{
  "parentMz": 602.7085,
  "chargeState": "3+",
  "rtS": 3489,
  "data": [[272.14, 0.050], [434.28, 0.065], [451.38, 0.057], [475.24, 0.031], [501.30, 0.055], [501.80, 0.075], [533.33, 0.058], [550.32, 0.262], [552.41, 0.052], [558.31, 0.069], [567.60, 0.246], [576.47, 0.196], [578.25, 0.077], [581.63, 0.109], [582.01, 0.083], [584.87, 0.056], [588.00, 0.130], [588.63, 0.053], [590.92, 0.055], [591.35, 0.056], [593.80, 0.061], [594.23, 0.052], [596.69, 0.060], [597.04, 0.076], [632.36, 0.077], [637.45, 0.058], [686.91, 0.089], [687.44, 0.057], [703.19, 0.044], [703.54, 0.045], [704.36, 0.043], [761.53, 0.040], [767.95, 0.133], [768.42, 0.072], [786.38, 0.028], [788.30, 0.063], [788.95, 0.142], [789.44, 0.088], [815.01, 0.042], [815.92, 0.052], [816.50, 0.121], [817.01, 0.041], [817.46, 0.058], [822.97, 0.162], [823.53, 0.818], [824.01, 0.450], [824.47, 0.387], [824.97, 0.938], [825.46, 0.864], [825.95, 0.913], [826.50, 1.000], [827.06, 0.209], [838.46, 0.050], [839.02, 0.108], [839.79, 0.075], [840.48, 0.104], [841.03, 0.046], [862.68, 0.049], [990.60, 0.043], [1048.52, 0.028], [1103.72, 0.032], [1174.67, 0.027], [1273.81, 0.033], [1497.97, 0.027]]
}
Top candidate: (+304.21)-EVVALQTGK(+304.21)PR
Est. probability: 90%
Mods: a TMTpro tag on the N-terminus and a TMTpro tag on K9 | Precursor mass error: +0.9 ppm | Backbone bonds with an ion: 8 of 10 | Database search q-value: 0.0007 | Protein: Serine/threonine-protein kinase PknG (KY5_2808, A0A291Q8I0) | Position in protein: 454-464 | Species: Streptomyces formicae
Assignments: 272.14 (y2), 434.28 (b1), 533.33 (b2), 588.00 (y8++), 632.36 (b3), 637.45 (y9++), 686.91 (y10++), 703.54 (b4), 761.53 (y4), 767.95 (b9++), 816.50 (b5 or b10++), 862.68 (y5), 990.60 (y6), 1103.72 (y7), 1174.67 (y8), 1273.81 (y9)

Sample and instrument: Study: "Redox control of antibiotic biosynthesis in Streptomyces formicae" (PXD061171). Organism(s): Streptomyces formicae. Sample details: material: whole-cell biomass; medium: SFM agar; time: 5 days growth. Protease used: trypsin. Setup: Orbitrap Eclipse, CID. Low-resolution MS/MS; allow 0.5 m/z on fragment masses.